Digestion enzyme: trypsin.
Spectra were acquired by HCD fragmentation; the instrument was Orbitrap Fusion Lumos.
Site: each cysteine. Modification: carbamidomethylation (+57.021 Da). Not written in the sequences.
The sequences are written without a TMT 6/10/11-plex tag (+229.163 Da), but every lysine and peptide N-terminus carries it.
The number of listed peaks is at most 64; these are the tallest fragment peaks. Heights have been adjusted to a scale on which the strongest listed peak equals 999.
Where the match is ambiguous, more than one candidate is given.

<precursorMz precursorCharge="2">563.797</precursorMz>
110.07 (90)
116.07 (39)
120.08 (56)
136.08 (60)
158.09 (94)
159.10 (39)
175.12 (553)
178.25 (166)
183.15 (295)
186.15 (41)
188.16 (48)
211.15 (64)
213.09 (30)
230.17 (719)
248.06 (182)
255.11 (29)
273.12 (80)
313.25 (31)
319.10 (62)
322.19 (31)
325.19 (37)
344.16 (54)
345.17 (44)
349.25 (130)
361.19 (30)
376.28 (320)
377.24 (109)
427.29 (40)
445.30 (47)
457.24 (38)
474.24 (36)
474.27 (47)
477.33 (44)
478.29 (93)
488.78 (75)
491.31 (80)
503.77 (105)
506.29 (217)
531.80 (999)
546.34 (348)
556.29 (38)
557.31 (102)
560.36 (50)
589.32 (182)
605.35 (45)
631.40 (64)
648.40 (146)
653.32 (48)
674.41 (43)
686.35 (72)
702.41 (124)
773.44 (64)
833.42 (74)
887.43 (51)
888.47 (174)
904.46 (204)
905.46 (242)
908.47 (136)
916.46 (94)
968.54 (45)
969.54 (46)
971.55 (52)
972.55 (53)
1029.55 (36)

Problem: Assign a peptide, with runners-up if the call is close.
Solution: FEM(ox)IADR
Certainty: 99%

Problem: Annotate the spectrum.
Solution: y1 175.12, y3 361.19, y4 474.27, b1 377.24, b2 506.29, b3 653.32, y1-NH3 158.09, y2-NH3 273.12, y3-NH3 344.16, y4-NH3 457.24, y5-CH4SO 557.31, y6-CH4SO 686.35, b3-CH4SO 589.32, b4-CH4SO 702.41, b5-CH4SO 773.44, b6-CH4SO 888.47, a1 349.25, a2 478.29, precursor-CH4SO^2 531.80, imm(F) 120.08, intact tag 230.17